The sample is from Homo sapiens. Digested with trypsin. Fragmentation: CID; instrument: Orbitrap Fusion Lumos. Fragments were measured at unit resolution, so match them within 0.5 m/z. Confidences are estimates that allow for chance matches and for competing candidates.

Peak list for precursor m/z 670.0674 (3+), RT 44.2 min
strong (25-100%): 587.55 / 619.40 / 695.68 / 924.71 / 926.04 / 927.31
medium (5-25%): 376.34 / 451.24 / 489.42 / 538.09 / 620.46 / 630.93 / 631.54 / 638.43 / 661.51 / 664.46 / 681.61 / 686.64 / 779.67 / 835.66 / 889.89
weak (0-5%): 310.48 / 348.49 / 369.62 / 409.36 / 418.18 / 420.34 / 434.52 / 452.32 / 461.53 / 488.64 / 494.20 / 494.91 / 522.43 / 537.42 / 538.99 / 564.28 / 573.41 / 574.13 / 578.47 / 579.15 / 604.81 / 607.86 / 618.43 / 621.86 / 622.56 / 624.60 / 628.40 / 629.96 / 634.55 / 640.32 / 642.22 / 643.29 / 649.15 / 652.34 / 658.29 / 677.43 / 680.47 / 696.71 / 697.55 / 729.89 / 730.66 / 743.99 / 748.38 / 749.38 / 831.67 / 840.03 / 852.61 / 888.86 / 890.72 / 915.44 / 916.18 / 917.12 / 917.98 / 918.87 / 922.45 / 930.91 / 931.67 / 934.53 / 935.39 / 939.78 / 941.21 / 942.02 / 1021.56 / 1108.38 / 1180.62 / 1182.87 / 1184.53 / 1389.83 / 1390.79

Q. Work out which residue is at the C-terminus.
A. That is lysine (K).

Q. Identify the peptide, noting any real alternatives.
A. [TMTpro]-K[TMTpro]YSSVSEPAK[TMTpro], 99%

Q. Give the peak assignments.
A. 451.24 [y1] | 522.43 [y2] | 619.40 [y3] | 310.48 [y3^2] | 748.38 [y4] | 835.66 [y5] | 538.09 [b4^2] | 587.55 [b5^2] | 630.93 [b6^2] | 695.68 [b7^2] | 743.99 [b8^2] | 779.67 [b9^2] | 578.47 [b5-H2O^2] | 686.64 [b7-H2O^2] | 664.46 [precursor-H2O^3] | 452.32 [y1 M+1] | 620.46 [y3 M+1] | 749.38 [y4 M+1]